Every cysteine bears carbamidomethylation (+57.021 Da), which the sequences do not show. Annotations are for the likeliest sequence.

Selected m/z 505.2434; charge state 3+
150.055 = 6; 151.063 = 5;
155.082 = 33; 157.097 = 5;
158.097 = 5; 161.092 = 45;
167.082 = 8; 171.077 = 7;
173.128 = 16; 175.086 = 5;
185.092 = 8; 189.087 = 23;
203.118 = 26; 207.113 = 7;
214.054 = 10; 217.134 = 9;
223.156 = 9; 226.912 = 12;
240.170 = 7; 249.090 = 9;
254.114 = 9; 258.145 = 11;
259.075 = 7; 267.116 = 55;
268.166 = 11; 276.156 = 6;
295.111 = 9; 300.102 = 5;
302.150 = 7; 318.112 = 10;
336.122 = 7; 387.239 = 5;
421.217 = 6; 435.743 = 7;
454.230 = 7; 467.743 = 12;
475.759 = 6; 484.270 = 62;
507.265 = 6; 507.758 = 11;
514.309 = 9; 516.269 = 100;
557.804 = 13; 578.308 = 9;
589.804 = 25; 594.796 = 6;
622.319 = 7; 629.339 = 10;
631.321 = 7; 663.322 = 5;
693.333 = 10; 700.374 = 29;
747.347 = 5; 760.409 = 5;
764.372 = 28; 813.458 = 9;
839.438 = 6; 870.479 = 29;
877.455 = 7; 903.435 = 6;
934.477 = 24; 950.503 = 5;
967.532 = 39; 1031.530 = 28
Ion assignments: 161.092 a2, 171.077 b2-H2O, 189.087 b2, 258.145 y2-NH3, 268.166 PGI internal, 435.743 y8-CH4SO++, 454.230 PGIAD internal, 467.743 y8++, 484.270 y9-CH4SO++, 507.265 y9-H2O++, 507.758 y9-NH3++, 514.309 y4-CH4SO, 516.269 y9++, 578.308 y4, 629.339 y5-CH4SO, 631.321 y11-CH4SO++, 663.322 y11++, 693.333 y5, 700.374 y6-CH4SO, 747.347 y6-NH3, 764.372 y6, 813.458 y7-CH4SO, 870.479 y8-CH4SO, 877.455 y7, 934.477 y8, 967.532 y9-CH4SO, 1031.530 y9
Leading candidate: STMYPGIADRM(ox)QK
Assignment confidence: confident
Alternatives: -
Formula: C63H104N18O21S2
Mass error: +1.2 ppm
Matched intensity: 59%
Backbone bonds with an ion: 7 of 12
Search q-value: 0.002
Precursor neutral mass: 1512.708 Da
Specificity: one end was not made by the enzyme
Order not shown by the fragments: S1-T2, M3-Y4, R10-K13

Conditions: Proteolysis: trypsin. Instrument and fragmentation method: Orbitrap Exploris 480, HCD.